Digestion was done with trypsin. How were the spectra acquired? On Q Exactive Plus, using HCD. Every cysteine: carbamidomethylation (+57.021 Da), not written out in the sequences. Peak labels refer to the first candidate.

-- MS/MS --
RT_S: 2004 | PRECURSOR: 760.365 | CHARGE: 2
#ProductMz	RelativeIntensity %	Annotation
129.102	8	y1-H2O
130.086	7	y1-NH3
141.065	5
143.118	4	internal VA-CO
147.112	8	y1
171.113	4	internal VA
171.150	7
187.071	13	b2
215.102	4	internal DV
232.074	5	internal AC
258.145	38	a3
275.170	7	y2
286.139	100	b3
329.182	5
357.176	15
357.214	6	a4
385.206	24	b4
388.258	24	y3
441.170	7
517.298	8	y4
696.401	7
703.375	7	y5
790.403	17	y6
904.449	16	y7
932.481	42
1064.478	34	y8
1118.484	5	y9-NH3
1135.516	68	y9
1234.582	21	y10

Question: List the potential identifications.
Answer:
  ADVVACNSWELQK (high, 99%)